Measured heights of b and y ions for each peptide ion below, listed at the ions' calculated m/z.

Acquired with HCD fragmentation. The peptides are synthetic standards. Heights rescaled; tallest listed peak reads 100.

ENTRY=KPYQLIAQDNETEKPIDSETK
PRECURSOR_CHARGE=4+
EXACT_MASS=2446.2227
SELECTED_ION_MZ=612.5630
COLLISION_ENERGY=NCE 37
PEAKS
147.113 13 y1
195.113 1 b3²⁺
226.155 11 b2
248.160 33 y2
259.142 5 b4²⁺
315.684 2 b5²⁺
377.203 3 y3
395.203 4 y7²⁺
459.251 2 y8²⁺
464.235 24 y4
517.277 35 b4
574.296 6 y10²⁺
579.262 18 y5
630.361 100 b5
638.817 3 y11²⁺
692.346 5 y6
695.838 9 y12²⁺
743.445 23 b6
753.352 14 y13²⁺
789.399 69 y7
814.482 10 b7
817.381 4 y14²⁺
852.900 12 y15²⁺
917.494 15 y8
1046.536 7 y9
1057.568 2 b9
1147.584 9 y10
1276.627 3 y11
1390.670 2 y12
1505.697 2 y13
//

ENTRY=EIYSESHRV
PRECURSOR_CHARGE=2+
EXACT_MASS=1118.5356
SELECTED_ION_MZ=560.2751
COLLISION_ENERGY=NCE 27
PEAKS
243.134 35 b2
274.187 8 y2
314.164 1 y5²⁺
357.680 11 y6²⁺
406.197 5 b3
411.246 9 y3
439.212 77 y7²⁺
493.229 6 b4
495.754 10 y8²⁺
498.278 28 y4
501.736 20 b8²⁺
627.321 22 y5
714.353 63 y6
846.363 1 b7
877.416 100 y7
//

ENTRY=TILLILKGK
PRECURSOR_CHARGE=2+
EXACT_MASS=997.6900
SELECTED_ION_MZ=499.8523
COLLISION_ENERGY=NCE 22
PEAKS
147.113 3 y1
204.134 5 y2
215.139 66 b2
328.223 28 b3
332.229 7 y3
392.786 33 y7²⁺
441.307 13 b4
445.313 17 y4
449.328 4 y8²⁺
554.391 6 b5
558.397 31 y5
667.475 3 b6
671.481 36 y6
784.565 100 y7
852.592 1 b8
//

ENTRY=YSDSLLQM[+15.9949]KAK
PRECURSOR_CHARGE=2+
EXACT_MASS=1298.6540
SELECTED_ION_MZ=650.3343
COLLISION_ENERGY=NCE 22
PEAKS
147.113 32 y1
218.150 26 y2
251.103 26 b2
346.245 16 y3
366.130 26 b3
453.162 21 b4
467.773 68 y8²⁺
493.280 32 y4
525.287 100 y9²⁺
566.246 32 b5
568.803 68 y10²⁺
577.282 11 b10²⁺
621.339 63 y5
679.330 16 b6
734.423 84 y6
807.388 5 b7
847.507 26 y7
934.539 32 y8
1049.566 42 y9
1082.519 16 b9
1136.598 11 y10
1153.556 42 b10
//

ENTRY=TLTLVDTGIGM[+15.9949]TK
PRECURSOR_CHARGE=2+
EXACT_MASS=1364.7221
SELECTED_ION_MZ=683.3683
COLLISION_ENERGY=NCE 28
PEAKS
147.113 3 y1
215.139 80 b2
248.160 6 y2
316.187 41 b3
395.196 6 y3
429.271 14 b4
452.217 27 y4
469.237 3 y9²⁺
525.779 2 y10²⁺
528.339 7 b5
565.301 7 y5
576.302 7 y11²⁺
622.323 26 y6
643.366 3 b6
723.371 33 y7
744.414 1 b7
801.435 1 b8
838.398 100 y8
937.466 94 y9
1050.550 36 y10
1151.598 62 y11
//

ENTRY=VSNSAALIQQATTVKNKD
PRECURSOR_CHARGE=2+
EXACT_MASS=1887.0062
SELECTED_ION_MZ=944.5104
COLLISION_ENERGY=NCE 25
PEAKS
376.183 50 y3
504.278 75 y4
530.257 25 b6
643.341 50 b7
704.394 25 y6
756.425 25 b8
805.441 25 y7
851.460 50 y16²⁺
876.479 25 y8
877.992 25 b17²⁺
894.976 25 y17²⁺
1004.537 25 y9
1132.596 100 y10
1245.680 75 y11
1358.764 50 y12
1429.801 25 y13
//

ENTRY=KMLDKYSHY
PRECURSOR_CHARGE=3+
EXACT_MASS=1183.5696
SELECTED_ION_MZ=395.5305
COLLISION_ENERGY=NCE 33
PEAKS
182.081 57 y1
244.631 1 b4²⁺
260.143 4 b2
285.121 3 y4²⁺
319.140 100 y2
349.169 10 y5²⁺
373.227 7 b3
406.172 88 y3
406.682 10 y6²⁺
463.224 15 y7²⁺
488.254 24 b4
502.255 6 b8²⁺
528.745 15 y8²⁺
569.235 52 y4
616.349 3 b5
697.330 24 y5
812.357 36 y6
925.441 10 y7
//

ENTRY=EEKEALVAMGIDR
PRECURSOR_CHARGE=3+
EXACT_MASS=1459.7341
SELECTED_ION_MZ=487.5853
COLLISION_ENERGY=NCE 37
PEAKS
175.119 48 y1
259.092 1 b2
290.146 9 y2
387.187 3 b3
400.213 1 b7²⁺
403.230 9 y3
460.251 100 y4
516.230 4 b4
587.267 9 b5
591.292 60 y5
662.329 64 y6
700.351 14 b6
761.397 9 y7
799.420 4 b7
870.457 2 b8
//